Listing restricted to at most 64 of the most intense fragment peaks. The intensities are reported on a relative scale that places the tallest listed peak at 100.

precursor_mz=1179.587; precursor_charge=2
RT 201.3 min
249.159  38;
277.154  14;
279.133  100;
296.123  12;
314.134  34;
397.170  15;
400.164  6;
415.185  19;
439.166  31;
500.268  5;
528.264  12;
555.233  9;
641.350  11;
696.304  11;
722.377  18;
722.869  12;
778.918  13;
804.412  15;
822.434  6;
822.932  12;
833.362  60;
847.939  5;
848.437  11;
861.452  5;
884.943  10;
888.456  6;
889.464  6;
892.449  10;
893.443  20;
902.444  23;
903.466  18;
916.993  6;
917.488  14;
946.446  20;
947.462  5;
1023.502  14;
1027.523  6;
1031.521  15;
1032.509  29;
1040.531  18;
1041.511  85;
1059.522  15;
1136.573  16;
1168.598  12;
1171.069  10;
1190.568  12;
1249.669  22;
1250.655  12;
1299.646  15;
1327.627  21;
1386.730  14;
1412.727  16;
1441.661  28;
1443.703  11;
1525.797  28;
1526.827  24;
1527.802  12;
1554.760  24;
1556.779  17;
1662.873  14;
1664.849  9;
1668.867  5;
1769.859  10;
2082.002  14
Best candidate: YLPTDTLLNHMLIHGLSC[+57.0215]PY
Confidence: confident
Elemental formula: C107H164N26O30S2
Matched intensity: 68%
Neutral mass: 2357.159 Da
Stretches of unproven order: Y1-L2, P3-D5, T6-L7, G15-L16, P19-Y20
Assignments: 249.16 a2, 277.15 b2, 279.13 y2, 296.12 internal-PTD-18, 314.13 internal-PTD, 415.19 internal-PTDT, 439.17 y3, 528.26 internal-PTDTL, 641.35 internal-PTDTLL, 696.30 y6, 804.41 b7, 822.93 b14-18^2+, 833.36 y7, 884.94 y15^2+, 916.99 b16^2+, 917.49 b8, 946.45 y8, 1031.52 b9, 1032.51 y18-18^2+, 1040.53 b18^2+, 1041.51 y18^2+, 1059.52 y9, 1168.60 b10, 1171.07 precursor-17^2+, 1190.57 y10, 1299.65 b11, 1327.63 y11, 1412.73 b12, 1441.66 y12, 1525.80 b13, 1554.76 y13, 1662.87 b14, 2082.00 y18

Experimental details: The sample was prepared from Homo sapiens. The sample: strain: LoVo. MS/MS fragmentation: HCD.